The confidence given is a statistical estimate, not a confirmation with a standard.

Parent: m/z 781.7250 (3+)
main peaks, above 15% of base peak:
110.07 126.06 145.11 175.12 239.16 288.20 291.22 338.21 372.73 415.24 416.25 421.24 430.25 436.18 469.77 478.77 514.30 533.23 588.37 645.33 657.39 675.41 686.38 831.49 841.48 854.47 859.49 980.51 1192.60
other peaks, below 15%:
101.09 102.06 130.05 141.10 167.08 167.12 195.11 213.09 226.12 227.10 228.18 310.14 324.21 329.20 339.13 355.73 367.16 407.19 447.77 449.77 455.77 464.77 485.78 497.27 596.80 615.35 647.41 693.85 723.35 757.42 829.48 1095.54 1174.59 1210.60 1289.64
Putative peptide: [+144.1021]-GNK[+144.1021]SPSPPPDGS[+79.9663]PAATPEIR
Probability correct: 99%
Chemical formula: C92[13C]6H160N27[15N]2O35P
Calculated monoisotopic mass: 2342.1511 Da
Mass error: +0.9 ppm
Bonds covered: 11 of 19
Species: Mus musculus
Precursor neutral mass: 2342.153 Da
Ions assigned: imm(E) 102.06, cleaved tag 145.11, int PP-CO 167.12, y1 175.12, int PP 195.11, int PD 213.09, int PE 227.10, y2 288.20, int PPD 310.14, b4-H2O++ 329.20, b4++ 338.21, int PPDG 367.16, int PPPD 407.19, b6-H2O++ 421.24, b6++ 430.25, b7-H2O++ 469.77, b7++ 478.77, y4-NH3 497.27, y4 514.30, b3 588.37, y12-H3PO4++ 596.80, y5 615.35, y13-H3PO4++ 645.33, a4 647.41, b4-H2O 657.39, b4 675.41, y6 686.38, y14-H3PO4++ 693.85, y7 757.42, a6 831.49, b6-H2O 841.48, y8 854.47, b6 859.49, y10-H3PO4 980.51, y11-H3PO4 1095.54, y12-H3PO4 1192.60

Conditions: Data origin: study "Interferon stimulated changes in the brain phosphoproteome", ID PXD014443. The biological source of the sample is Mus musculus. Sample details: material: primary astrocytes; extract: singly phosphorylated peptides; fraction: 2. Enzyme: trypsin. The instrument was Q Exactive.